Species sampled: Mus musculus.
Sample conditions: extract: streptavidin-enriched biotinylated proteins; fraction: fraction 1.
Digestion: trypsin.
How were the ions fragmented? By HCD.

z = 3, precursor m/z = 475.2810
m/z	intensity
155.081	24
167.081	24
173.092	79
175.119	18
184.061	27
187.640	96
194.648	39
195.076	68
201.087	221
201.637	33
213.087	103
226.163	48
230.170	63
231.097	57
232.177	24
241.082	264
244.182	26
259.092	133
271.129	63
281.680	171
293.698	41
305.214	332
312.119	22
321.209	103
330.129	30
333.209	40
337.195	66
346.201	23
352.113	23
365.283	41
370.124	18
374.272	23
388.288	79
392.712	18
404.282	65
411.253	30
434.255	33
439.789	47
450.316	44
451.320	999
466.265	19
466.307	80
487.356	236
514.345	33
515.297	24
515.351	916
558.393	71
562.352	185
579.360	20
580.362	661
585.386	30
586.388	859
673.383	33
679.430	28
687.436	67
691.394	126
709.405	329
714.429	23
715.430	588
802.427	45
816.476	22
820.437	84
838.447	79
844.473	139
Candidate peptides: {"[TMTpro]-PIAEEEK[TMTpro]": 0.50, "[TMTpro]-PLAEEEK[TMTpro]": 0.50}
Neutral mass: 1422.821 Da
Ion assignments for the leading candidate: {"y1": 451.320, "y1++": 226.163, "y2": 580.362, "y3": 709.405, "y4": 838.447, "b2": 515.351, "b3": 586.388, "b4": 715.430, "b5": 844.473, "y2-H2O": 562.352, "y2-H2O++": 281.680, "y3-H2O": 691.394, "y3-H2O++": 346.201, "y4-H2O": 820.437, "a1": 374.272, "a2": 487.356, "a3": 558.393, "a4": 687.436, "a5": 816.476, "internal AE-CO": 173.092, "internal AE": 201.087, "internal EE-CO": 231.097, "internal EE-H2O": 241.082, "internal EE": 259.092, "internal AEE-H2O": 312.119, "internal AEE": 330.129, "cleaved tag": 305.214}